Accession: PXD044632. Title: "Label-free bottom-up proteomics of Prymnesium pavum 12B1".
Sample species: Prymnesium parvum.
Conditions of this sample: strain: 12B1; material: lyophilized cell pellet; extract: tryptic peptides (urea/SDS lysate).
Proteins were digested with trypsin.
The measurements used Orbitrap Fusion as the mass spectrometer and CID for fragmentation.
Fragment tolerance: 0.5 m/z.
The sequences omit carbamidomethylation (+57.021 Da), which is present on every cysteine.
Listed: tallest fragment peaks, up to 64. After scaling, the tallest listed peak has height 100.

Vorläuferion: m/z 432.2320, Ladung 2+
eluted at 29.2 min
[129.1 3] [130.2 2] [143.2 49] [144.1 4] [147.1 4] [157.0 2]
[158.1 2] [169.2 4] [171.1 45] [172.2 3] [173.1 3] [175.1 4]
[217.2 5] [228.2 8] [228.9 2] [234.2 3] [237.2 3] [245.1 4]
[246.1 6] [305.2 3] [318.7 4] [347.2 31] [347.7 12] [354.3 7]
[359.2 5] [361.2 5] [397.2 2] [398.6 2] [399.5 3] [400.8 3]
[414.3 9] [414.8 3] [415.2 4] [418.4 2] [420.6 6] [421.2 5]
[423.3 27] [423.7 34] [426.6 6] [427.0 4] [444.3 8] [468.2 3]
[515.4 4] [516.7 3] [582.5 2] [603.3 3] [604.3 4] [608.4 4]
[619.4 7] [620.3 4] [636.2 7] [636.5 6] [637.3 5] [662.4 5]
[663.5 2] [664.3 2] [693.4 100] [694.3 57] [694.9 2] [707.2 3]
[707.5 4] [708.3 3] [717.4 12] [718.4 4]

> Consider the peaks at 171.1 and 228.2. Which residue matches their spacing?
The two peaks differ by 57.1; this matches glycine (G), residue mass 57.0.

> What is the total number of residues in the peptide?
It has 9 residues.

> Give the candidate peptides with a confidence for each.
{"GIGPAYASK": "98%"}

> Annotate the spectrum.
y1-H2O (129.1) | a2 (143.2) | y1 (147.1) | b2 (171.1) | y2-NH3 (217.2) | b3 (228.2) | y2 (234.2) | y3 (305.2) | y7 2+ (347.2) | prec-H2O 2+ (423.3) | y4 (468.2) | y6-NH3 (619.4) | y6-NH3 isotope (620.3) | y7 (693.4) | y7 isotope (694.3) | b8 (717.4) | b8 isotope (718.4)

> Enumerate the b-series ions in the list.
b2, b3 and b8.

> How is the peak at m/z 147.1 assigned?
m/z 147.1 represents y1, namely the last residue (K), charge 1+.

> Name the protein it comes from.
Adenylosuccinate synthetase (AB1Y20_022630, A0AB34JHJ6), residues 191 to 199.

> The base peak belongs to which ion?
m/z 693.4 represents y7, namely the last 7 residues (GPAYASK), charge 1+.